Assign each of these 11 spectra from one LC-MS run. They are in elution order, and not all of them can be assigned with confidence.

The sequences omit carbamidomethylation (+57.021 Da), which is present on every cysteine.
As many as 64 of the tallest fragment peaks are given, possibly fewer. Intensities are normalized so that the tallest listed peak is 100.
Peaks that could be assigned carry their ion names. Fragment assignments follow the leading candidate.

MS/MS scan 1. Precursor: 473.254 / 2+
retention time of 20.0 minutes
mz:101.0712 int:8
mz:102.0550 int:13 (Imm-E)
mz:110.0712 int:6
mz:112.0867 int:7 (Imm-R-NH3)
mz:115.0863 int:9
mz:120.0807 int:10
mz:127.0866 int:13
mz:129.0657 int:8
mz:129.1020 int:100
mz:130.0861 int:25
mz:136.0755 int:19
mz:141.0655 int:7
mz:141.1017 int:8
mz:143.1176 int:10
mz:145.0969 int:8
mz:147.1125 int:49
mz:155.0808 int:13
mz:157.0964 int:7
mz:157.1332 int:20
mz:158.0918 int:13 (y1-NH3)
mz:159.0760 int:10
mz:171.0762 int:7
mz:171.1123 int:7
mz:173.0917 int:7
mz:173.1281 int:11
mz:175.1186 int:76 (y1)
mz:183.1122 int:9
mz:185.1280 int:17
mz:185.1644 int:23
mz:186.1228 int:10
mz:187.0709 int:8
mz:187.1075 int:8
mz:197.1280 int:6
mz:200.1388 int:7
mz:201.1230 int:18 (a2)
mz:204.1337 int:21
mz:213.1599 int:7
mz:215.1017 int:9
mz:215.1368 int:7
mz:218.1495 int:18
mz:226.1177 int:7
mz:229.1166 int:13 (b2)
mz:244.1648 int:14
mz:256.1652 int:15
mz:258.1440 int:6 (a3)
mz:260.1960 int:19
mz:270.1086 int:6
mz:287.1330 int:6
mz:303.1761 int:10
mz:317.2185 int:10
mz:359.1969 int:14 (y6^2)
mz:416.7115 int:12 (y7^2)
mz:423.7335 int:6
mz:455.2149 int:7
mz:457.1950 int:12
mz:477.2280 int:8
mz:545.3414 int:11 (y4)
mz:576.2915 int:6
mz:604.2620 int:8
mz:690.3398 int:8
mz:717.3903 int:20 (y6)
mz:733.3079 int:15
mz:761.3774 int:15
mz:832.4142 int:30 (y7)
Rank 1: LDGN[+0.9840]EIKR (95%)
Residues the ladder does not order: G3-N4, E5-K7

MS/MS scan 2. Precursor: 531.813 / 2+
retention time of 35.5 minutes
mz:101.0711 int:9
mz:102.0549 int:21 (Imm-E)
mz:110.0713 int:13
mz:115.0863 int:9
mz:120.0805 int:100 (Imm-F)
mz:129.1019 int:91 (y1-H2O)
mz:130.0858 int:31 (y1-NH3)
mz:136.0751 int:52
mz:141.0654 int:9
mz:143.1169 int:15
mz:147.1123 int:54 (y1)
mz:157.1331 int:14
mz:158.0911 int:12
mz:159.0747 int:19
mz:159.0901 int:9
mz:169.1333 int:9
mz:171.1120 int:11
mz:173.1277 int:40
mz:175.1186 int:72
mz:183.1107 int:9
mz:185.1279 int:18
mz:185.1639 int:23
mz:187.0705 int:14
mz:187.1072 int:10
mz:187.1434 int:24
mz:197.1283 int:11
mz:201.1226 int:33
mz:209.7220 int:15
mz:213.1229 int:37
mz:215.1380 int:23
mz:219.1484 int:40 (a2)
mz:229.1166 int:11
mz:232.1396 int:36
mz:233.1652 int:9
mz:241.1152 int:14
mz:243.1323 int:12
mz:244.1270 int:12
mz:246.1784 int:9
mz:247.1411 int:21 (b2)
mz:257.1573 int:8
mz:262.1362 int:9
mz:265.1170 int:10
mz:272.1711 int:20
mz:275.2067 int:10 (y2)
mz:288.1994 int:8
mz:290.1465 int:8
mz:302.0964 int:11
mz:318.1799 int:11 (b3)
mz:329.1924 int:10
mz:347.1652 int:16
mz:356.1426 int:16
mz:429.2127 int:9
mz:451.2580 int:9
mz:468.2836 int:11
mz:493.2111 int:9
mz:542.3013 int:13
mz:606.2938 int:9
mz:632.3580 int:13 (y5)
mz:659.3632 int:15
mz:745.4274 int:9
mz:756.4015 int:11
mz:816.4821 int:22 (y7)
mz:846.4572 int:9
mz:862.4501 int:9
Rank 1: VFAILEN[+0.9840]KK (90%)
Residues the ladder does not order: V1-F2, L5-N7

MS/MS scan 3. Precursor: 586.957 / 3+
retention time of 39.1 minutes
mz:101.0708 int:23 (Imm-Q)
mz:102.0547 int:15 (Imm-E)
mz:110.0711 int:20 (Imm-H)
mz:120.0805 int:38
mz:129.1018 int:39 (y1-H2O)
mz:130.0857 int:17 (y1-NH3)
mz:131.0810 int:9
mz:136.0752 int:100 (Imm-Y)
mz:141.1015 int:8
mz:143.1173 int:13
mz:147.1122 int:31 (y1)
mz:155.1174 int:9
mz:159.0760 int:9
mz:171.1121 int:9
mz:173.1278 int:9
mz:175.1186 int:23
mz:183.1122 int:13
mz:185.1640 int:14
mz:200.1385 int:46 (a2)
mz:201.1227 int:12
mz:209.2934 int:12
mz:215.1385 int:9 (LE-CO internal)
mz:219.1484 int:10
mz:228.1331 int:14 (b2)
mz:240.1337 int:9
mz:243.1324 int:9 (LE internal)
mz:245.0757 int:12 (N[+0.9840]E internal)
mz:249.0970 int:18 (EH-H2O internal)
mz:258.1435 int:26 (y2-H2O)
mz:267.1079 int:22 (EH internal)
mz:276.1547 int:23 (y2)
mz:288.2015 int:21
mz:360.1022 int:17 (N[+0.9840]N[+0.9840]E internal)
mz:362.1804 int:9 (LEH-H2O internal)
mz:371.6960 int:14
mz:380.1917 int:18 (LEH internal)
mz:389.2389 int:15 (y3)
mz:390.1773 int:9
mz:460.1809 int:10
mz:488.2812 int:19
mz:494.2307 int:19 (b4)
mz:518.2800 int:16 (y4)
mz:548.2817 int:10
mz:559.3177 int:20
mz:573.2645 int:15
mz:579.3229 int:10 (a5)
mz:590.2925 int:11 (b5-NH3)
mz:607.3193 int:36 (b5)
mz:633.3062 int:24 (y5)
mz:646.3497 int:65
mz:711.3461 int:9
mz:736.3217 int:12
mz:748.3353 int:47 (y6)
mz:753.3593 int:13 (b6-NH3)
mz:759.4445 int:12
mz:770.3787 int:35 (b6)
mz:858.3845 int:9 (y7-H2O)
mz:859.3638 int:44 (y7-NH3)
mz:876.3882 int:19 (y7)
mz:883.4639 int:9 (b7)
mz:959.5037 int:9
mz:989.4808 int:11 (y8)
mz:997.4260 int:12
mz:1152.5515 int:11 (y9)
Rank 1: NLEHLYLQN[+0.9840]N[+0.9840]EIEK (99%)
Residues the ladder does not order: N1-L2, E3-H4

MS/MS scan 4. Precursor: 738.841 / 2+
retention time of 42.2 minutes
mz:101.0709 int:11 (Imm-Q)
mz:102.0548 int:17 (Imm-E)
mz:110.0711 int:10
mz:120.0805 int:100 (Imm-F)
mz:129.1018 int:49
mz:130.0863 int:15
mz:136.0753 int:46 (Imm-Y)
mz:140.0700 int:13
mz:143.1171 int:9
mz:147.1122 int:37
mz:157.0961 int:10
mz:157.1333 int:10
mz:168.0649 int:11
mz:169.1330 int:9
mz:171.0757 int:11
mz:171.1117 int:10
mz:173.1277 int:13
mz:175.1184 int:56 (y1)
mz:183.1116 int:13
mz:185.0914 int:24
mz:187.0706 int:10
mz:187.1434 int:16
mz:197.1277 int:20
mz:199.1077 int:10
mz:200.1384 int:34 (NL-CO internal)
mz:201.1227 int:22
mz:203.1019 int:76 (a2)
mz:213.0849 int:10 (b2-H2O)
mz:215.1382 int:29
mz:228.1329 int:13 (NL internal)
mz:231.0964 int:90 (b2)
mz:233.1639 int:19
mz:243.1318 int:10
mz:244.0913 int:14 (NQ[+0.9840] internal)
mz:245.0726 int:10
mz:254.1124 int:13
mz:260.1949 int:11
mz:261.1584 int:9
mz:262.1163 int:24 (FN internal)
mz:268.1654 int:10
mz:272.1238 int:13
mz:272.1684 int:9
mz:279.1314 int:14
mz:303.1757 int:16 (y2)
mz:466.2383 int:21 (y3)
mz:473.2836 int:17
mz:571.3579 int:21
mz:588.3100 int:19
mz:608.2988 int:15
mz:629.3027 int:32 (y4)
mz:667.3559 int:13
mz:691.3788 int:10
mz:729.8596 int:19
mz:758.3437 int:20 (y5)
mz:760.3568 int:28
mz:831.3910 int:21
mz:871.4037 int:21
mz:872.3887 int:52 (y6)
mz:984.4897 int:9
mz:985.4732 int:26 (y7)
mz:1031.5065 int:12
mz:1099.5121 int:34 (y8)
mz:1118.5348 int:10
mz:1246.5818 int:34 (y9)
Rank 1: TEFNLNQ[+0.9840]YYQR (95%)
Residues the ladder does not order: T1-E2

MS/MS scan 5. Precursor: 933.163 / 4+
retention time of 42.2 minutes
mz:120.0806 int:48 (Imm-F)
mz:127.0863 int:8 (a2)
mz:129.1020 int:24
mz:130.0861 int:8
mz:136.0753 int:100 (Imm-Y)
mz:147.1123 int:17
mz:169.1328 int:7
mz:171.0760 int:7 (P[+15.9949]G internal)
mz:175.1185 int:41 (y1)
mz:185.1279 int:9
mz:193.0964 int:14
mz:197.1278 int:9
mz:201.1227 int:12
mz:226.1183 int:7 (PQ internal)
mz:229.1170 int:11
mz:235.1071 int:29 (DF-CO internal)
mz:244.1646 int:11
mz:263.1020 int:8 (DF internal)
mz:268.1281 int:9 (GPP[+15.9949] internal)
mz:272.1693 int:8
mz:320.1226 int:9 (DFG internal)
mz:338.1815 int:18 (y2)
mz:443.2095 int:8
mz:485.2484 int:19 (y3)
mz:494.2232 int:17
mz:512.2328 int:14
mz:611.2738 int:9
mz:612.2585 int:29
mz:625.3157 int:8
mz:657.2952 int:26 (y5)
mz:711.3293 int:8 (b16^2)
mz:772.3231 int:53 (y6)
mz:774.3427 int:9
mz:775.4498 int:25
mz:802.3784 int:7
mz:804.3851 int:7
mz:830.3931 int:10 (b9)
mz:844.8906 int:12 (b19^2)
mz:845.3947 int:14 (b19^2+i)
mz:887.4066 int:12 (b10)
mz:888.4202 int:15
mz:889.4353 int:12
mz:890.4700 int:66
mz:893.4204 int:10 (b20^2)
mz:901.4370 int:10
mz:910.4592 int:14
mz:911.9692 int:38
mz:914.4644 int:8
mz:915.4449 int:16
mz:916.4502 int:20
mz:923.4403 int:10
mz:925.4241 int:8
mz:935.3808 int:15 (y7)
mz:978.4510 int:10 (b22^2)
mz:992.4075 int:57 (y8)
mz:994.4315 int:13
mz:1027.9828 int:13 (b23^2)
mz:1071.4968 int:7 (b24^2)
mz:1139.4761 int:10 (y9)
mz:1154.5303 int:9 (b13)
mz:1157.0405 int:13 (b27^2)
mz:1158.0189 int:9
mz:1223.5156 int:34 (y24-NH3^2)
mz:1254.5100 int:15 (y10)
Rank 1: GPQGHQGPAGPP[+15.9949]GP[+15.9949]PGPP[+15.9949]GPP[+15.9949]GVSGGGYDFGYDGDFYR (35%); alternatively GPQGHQGPAGP[+15.9949]PGPP[+15.9949]GPP[+15.9949]GPP[+15.9949]GVSGGGYDFGYDGDFYR (35%); alternatively something else (30%)

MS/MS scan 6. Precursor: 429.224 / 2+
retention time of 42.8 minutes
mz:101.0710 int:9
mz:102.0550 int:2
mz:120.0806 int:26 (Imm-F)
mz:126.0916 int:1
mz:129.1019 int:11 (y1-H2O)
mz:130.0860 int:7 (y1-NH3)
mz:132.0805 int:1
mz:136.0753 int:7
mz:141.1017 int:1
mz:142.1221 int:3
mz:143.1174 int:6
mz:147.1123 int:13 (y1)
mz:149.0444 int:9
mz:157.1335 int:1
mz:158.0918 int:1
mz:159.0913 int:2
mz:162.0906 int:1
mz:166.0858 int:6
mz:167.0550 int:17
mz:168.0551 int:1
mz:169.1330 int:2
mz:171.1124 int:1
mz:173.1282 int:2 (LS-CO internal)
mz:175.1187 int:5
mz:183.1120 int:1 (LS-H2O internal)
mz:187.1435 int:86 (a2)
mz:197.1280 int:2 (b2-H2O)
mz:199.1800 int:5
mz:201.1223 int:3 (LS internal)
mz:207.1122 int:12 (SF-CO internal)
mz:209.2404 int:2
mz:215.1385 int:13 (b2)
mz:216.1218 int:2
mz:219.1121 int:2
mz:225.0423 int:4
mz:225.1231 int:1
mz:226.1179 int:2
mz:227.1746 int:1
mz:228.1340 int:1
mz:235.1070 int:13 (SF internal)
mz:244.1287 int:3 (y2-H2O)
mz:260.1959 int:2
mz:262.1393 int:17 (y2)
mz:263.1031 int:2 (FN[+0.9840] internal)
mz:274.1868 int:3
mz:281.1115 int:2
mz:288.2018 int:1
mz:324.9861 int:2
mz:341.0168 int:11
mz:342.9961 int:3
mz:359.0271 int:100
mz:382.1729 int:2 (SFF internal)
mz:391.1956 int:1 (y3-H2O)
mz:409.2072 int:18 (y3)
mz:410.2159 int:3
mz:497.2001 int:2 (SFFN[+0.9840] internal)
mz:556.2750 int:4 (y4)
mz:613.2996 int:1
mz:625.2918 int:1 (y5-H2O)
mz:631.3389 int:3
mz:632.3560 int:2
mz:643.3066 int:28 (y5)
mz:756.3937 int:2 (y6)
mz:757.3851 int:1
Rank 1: TLSFFN[+0.9840]K (99%)
Residues the ladder does not order: none

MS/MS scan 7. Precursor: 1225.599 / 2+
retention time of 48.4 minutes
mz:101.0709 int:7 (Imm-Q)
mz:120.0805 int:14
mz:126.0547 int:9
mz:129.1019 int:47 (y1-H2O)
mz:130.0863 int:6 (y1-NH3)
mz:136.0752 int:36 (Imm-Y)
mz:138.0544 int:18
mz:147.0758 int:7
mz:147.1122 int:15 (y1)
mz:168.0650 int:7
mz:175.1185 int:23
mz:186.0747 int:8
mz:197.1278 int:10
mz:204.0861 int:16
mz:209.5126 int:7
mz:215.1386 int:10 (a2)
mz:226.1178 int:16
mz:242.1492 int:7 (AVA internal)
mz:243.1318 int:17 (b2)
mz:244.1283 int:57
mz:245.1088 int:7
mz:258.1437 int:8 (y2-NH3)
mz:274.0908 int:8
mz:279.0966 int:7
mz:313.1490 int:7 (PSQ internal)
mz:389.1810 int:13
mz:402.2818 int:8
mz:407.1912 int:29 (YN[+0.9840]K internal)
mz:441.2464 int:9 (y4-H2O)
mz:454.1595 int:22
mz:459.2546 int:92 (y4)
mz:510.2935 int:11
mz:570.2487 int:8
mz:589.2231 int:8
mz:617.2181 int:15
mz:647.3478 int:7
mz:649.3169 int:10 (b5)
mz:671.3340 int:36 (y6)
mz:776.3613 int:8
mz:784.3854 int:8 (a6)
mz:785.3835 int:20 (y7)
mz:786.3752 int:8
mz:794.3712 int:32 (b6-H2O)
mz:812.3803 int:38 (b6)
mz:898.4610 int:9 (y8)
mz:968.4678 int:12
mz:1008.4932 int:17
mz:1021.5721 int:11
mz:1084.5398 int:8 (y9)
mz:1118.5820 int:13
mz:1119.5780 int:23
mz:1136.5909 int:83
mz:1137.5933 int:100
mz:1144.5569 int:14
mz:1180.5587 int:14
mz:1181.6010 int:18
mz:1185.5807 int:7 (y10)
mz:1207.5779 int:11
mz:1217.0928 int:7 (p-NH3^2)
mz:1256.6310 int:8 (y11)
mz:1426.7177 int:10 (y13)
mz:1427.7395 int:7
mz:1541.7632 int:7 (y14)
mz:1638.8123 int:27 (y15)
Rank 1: Q[+0.9840]LYN[+0.9840]KYPDAVATWLNPDPSQK (90%)
Residues the ladder does not order: Q1-L2, Y3-K5, A9-V10, P16-D17, P18-Q20

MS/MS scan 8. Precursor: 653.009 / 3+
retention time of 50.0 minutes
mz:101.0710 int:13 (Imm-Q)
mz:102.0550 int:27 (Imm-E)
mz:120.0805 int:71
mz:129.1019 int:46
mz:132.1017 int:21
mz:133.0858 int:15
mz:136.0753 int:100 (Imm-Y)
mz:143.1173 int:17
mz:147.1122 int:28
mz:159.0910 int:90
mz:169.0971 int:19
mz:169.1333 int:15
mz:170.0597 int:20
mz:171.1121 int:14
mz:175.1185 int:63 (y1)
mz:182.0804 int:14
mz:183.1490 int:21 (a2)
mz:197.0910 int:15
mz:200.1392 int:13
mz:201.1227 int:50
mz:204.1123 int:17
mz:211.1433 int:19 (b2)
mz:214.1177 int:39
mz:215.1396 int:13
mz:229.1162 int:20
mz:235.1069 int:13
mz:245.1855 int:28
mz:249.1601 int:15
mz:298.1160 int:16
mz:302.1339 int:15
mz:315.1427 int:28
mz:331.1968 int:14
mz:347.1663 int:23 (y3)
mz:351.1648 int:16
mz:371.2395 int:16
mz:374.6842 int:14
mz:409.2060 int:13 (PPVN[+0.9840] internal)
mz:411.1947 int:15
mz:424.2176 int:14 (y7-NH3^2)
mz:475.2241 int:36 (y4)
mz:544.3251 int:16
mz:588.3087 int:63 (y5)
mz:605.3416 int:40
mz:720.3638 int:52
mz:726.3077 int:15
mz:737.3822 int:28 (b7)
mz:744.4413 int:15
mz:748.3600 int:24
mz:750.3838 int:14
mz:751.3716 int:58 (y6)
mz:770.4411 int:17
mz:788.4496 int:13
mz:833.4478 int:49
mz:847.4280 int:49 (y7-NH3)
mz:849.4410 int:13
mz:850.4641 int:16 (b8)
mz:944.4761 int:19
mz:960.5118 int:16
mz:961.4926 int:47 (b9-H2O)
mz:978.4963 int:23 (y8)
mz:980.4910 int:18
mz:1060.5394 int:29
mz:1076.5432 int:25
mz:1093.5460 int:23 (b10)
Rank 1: IPPVN[+0.9840]TNLENLYLQGN[+0.9840]R (45%); alternatively IPPVNTN[+0.9840]LENLYLQGN[+0.9840]R (45%)

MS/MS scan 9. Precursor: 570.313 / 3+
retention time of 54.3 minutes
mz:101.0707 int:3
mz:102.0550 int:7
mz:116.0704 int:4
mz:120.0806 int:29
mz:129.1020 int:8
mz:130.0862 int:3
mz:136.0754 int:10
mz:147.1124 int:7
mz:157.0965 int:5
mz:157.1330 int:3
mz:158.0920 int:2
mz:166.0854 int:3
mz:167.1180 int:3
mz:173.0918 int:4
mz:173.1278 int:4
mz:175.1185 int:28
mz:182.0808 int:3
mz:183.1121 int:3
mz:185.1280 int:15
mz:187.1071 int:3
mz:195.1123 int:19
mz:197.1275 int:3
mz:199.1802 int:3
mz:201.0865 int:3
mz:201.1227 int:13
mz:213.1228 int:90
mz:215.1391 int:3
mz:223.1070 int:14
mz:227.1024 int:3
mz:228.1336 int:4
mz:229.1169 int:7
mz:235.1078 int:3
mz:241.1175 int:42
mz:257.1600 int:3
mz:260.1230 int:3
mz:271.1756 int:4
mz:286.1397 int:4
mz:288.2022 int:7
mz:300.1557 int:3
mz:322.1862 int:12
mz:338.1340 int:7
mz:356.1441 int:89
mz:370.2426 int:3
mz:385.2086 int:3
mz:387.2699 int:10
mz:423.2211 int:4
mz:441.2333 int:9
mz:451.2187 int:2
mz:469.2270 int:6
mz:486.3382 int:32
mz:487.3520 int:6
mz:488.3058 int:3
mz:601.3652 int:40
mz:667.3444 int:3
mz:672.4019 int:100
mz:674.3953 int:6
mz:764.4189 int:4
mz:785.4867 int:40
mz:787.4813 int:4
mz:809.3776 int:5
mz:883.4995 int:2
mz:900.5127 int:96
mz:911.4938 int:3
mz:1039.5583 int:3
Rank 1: not identified

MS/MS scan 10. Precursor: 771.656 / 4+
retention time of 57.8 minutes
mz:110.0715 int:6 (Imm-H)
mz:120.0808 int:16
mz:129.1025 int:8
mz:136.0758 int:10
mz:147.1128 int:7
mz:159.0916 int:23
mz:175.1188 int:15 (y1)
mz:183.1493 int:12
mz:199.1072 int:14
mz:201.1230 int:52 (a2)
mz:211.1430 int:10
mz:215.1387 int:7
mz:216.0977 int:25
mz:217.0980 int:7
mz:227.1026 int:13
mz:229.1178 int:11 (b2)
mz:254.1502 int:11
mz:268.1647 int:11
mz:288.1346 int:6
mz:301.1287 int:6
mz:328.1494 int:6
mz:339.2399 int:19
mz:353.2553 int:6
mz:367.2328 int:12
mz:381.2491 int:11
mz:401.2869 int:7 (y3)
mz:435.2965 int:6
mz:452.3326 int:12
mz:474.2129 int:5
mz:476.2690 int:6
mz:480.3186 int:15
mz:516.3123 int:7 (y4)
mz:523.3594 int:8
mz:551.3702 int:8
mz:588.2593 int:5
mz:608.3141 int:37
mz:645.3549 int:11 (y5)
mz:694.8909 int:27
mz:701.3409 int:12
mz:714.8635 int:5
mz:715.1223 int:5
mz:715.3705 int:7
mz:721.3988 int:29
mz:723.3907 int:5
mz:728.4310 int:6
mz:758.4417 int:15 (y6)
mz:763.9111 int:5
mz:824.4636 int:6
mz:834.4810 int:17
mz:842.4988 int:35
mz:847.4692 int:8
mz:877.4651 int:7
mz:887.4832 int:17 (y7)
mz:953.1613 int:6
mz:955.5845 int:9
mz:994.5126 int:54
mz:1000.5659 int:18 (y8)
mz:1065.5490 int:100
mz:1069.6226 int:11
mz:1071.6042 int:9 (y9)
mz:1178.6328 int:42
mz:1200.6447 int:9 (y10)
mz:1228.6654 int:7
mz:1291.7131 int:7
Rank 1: DLPETLNELHLDHNKIQ[+0.9840]AIELEDLLR as its M+1 isotope (45%); alternatively DLPETLNELHLDHN[+0.9840]KIQ[+0.9840]AIELEDLLR (20%); alternatively DLPETLNELHLDHN[+0.9840]KIQAIELEDLLR as its M+1 isotope (20%); alternatively DLPETLN[+0.9840]ELHLDHNKIQ[+0.9840]AIELEDLLR (5%); alternatively something else (10%)

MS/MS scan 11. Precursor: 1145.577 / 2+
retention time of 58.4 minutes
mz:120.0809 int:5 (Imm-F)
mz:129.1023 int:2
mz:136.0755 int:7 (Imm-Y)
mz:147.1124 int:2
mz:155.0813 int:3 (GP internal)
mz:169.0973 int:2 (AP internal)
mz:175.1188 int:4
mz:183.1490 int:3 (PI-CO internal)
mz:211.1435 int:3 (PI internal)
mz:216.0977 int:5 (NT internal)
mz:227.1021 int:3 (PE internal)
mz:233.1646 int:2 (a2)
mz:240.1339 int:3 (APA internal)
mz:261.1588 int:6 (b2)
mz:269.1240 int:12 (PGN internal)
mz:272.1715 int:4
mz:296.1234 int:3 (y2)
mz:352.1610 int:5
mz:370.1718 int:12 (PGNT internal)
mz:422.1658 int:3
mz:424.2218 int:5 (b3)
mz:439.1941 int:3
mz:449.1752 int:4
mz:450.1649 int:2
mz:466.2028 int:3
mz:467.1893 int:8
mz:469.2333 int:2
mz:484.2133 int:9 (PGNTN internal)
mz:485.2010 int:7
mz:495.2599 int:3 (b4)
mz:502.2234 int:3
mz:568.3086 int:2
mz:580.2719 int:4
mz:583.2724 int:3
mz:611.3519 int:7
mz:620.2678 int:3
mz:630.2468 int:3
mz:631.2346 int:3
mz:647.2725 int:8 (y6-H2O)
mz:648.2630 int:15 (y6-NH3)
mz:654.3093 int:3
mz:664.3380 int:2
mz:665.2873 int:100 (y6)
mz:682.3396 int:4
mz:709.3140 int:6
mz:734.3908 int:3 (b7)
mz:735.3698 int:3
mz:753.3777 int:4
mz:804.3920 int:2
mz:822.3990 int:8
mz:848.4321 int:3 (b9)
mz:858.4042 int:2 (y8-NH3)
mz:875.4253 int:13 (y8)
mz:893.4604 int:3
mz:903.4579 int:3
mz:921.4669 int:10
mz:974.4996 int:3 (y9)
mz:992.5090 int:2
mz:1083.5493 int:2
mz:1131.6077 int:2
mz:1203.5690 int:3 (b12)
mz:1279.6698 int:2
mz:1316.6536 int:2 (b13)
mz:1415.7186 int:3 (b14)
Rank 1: LFYAPAAGGPEELVPIPGNTNY (90%)
Cleavage: one end was not made by the enzyme; Residues the ladder does not order: L1-F2, P5-A7, P10-E12, P15-I16, P17-T20, N21-Y22

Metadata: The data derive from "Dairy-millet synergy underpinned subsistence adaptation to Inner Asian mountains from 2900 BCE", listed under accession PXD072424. The origin of the sample is Homo sapiens. Sample conditions: material: dental calculus; extract: EDTA demineralization, FASP tryptic digest. Protein digestion was performed with trypsin. MS used: Q Exactive HF.